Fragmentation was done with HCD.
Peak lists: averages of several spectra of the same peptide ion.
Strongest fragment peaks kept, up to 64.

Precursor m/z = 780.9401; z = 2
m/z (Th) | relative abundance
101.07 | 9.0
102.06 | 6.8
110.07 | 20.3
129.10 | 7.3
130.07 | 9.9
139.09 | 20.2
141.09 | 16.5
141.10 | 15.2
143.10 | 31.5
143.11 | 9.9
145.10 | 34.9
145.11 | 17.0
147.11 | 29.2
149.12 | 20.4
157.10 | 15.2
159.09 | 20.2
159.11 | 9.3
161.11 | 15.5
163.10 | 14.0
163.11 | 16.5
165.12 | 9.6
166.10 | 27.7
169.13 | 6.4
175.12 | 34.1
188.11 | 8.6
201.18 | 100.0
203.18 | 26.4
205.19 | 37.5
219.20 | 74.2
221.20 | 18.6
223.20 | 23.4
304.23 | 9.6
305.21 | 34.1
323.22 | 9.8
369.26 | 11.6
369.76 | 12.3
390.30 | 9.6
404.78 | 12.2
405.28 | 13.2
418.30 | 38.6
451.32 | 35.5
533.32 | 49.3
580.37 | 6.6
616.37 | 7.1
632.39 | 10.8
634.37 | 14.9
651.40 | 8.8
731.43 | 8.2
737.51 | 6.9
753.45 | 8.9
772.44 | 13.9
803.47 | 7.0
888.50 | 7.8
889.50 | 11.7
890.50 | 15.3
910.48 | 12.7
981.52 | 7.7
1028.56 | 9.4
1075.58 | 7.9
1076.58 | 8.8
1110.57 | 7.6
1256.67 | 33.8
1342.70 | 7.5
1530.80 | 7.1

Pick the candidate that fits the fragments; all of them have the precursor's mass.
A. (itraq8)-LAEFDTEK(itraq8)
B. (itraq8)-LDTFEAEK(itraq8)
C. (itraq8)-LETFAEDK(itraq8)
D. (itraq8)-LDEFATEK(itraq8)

The answer is B, (itraq8)-LDTFEAEK(itraq8).

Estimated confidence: very high
Fragment annotation: 533.32: b2+; 418.30: b1+; 451.32: y1+; 305.21: whole tag; 634.37: b3+; 772.44: precursor-NH3++; 910.48: b5+; 390.30: a1+; 1028.56: y6+; 651.40: y3+; 981.52: b6+; 1110.57: b7+; 616.37: b3-H2O+; 102.06: immonium E; 580.37: y2+